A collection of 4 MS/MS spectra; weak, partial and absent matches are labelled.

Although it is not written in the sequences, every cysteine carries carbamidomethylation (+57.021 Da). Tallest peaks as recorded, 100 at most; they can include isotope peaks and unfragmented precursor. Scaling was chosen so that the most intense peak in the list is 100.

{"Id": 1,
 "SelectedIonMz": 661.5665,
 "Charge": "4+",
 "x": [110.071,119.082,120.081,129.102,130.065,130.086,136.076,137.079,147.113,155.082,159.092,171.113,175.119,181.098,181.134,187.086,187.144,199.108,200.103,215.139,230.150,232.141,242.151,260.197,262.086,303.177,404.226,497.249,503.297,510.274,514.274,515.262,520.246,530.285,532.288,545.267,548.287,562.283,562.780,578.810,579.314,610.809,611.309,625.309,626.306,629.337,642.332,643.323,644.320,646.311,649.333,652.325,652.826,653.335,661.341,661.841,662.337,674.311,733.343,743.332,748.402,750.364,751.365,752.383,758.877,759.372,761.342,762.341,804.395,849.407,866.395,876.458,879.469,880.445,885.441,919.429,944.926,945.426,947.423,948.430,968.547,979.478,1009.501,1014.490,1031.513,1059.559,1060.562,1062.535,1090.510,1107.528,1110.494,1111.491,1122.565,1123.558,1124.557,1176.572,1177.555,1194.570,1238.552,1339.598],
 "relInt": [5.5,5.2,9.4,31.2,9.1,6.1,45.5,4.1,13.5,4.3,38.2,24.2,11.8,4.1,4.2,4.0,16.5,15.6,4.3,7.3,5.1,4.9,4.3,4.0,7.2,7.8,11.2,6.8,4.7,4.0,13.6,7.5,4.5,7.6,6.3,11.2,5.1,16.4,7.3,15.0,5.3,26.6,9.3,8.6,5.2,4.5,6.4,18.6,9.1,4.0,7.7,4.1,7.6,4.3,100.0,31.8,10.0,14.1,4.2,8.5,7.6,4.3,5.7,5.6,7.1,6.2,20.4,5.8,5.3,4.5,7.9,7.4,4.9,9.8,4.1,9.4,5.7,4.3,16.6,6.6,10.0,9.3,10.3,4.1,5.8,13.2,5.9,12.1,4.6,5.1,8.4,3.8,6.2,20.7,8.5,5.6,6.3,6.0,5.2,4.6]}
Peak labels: -
Shortlist: none found

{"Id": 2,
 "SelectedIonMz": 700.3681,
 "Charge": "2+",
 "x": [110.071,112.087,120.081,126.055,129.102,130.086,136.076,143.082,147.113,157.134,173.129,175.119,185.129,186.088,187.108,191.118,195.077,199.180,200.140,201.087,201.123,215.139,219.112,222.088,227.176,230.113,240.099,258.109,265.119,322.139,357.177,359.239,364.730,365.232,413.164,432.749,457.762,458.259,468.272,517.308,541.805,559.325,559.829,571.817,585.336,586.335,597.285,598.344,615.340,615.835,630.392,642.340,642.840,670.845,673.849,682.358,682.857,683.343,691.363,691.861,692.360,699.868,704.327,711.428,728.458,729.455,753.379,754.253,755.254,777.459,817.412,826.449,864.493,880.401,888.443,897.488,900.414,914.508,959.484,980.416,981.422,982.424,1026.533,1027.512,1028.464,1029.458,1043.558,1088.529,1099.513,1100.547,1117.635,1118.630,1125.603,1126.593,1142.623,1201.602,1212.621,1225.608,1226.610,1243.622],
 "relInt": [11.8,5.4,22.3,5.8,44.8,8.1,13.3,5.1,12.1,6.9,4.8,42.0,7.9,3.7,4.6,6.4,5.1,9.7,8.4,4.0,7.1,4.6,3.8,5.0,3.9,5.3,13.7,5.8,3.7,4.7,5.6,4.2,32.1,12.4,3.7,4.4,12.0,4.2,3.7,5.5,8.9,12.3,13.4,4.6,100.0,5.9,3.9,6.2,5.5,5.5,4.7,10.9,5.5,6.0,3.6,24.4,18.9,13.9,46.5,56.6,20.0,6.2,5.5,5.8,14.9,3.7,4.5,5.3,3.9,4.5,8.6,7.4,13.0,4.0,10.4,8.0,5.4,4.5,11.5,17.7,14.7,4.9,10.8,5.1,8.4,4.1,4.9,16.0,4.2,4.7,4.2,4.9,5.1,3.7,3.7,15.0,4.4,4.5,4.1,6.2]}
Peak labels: 175.119 y1, 728.458 y6, 364.730 y6++, 914.508 y8, 457.762 y8++, 1043.558 y9, 1142.623 y10, 571.817 y10++, 615.340 y11++, 258.109 b2, 357.177 b3, 1225.608 b11, 598.344 y5-NH3, 711.428 y6-NH3, 826.449 y7-NH3, 897.488 y8-NH3, 1026.533 y9-NH3, 1125.603 y10-NH3, 1212.621 y11-NH3, 240.099 b2-H2O, 143.082 a1, 230.113 a2, 691.363 parent-H2O++, 691.861 parent-NH3++, 112.087 imm R-NH3, 365.232 y6++ iso1, 692.360 parent-NH3++ iso1, 729.455 y6 iso1, 1226.610 b11 iso1
Shortlist:
1. [Acetyl]-QSVEADINGLRR 0.90
Elemental formula: C57H98N20O21; Theoretical neutral mass: 1398.7215 Da; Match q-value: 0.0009

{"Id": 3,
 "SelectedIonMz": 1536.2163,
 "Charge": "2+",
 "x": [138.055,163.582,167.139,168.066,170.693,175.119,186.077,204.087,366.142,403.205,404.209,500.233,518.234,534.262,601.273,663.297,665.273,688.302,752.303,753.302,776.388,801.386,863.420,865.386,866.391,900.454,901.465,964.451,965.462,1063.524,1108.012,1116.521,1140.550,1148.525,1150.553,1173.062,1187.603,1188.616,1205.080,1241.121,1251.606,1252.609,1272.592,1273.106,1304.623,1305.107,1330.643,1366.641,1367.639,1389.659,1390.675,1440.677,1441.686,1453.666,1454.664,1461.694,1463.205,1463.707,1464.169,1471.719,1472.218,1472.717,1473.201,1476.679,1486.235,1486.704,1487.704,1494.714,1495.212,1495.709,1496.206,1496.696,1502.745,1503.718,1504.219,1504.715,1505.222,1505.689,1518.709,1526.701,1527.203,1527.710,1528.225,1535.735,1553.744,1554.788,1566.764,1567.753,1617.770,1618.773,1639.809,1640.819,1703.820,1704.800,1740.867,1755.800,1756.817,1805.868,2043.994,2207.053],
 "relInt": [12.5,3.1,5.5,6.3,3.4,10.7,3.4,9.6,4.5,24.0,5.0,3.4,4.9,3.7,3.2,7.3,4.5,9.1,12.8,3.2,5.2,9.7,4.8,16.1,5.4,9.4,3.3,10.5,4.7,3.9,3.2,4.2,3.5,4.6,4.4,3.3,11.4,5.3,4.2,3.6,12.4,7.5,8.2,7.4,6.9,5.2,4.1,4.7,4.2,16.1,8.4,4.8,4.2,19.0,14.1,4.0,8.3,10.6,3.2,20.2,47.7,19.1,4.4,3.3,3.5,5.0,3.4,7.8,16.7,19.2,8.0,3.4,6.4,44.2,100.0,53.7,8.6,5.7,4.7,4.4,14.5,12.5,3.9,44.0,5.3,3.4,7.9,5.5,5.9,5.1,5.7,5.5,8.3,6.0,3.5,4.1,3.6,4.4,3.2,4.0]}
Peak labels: 175.119 y1, 403.205 y3, 518.234 y4, 665.273 y5, 752.303 y6, 865.386 y7, 964.451 y8, 1063.524 y9, 1150.553 y10, 1251.606 y11, 1366.641 y12, 1453.666 y13, 1566.764 y14, 1703.820 y15, 1617.770 b14, 1704.800 b15, 500.233 y4-H2O, 601.273 y5-CH4SO, 688.302 y6-CH4SO, 801.386 y7-CH4SO, 900.454 y8-CH4SO, 1187.603 y11-CH4SO, 1389.659 y13-CH4SO, 1502.745 y14-CH4SO, 1639.809 y15-CH4SO, 1476.679 y26-NH3++, 1503.718 parent-CH4SO++, 1526.701 parent-H2O++, 1527.203 parent-NH3++, 404.209 y3 iso1, 753.302 y6 iso1, 866.391 y7 iso1, 901.465 y8-CH4SO iso1, 965.462 y8 iso1, 1188.616 y11-CH4SO iso1, 1252.609 y11 iso1, 1367.639 y12 iso1, 1454.664 y13 iso1, 1504.219 parent-CH4SO++ iso1, 1504.715 parent-CH4SO++ iso2, 1505.222 parent-CH4SO++ iso3, 1527.710 parent-NH3++ iso1, 1528.225 parent-NH3++ iso2, 1618.773 b14 iso1, 1640.819 y15-CH4SO iso1
Shortlist:
1. TLYDAELSQMQSHISDTSVVLSM[Oxidation]DNNR as its M+1 isotope 0.99
Elemental formula: C126H204N36O49S2; Theoretical neutral mass: 3069.4019 Da; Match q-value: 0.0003; Protein match: Keratin, type II cytoskeletal 3 (KRT3, P12035); Organism: Homo sapiens

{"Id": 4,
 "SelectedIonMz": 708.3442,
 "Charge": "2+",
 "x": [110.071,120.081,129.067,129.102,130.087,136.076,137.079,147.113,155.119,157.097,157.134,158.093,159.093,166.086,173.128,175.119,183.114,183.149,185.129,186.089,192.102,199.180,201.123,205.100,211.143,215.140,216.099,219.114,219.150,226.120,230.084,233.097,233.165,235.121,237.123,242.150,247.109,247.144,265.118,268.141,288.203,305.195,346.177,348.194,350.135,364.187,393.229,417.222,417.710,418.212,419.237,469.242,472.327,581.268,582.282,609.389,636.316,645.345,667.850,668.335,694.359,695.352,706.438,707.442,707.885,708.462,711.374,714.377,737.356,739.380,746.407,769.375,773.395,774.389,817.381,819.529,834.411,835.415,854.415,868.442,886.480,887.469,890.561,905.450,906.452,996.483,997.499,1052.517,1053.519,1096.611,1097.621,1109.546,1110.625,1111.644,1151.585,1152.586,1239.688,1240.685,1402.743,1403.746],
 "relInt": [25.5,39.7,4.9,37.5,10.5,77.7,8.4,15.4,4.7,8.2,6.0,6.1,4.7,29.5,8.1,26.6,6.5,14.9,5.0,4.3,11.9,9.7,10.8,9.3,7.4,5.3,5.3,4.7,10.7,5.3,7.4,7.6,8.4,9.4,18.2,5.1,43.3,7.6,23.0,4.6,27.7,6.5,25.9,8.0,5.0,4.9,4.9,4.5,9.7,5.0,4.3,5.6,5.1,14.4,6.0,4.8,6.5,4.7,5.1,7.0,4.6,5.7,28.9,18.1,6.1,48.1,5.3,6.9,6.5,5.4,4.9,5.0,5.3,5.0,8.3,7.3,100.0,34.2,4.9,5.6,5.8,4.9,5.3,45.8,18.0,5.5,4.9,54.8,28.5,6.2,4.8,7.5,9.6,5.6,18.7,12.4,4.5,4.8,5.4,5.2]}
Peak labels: 175.119 y1, 393.229 y3, 636.316 y5, 737.356 y6, 834.411 y7, 417.710 y7++, 905.450 y8, 1052.517 y9, 1151.585 y10, 265.118 b2, 364.187 b3, 158.093 y1-NH3, 817.381 y7-NH3, 247.109 b2-H2O, 346.177 b3-H2O, 237.123 a2, 173.128 internal TV-CO, 183.114 internal TV-H2O, 201.123 internal TV, 216.099 internal TN, 219.114 internal FA, 219.150 internal VF-CO, 247.144 internal VF, 348.194 internal TVF, 120.081 imm F, 136.076 imm Y, 137.079 imm Y iso1, 418.212 y7++ iso1, 835.415 y7 iso1, 906.452 y8 iso1, 1053.519 y9 iso1, 1152.586 y10 iso1
Shortlist:
1. YTVFAPTNEAFR 0.90
Elemental formula: C66H94N16O19; Theoretical neutral mass: 1414.6881 Da; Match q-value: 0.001; Protein match: Transforming growth factor-beta-induced protein ig-h3 (TGFBI, Q15582); Organism: Homo sapiens; Termini: one end was not made by the enzyme

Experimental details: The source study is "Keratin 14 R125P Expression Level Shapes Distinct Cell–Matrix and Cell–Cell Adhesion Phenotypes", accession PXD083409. Derived from Homo sapiens. Cells grown 72 h, crosslinked with DTBP, lysed in RIPA, cell bodies washed off, adhesion complexes scraped, acetone-precipitated, in-gel trypsin digested; nanoLC-MS/MS (UltiMate 3000, Q Exactive HF, 60 min gradient), Mascot/Scaffold spectral counting. Digestion was done with trypsin. The instrument was Q Exactive HF.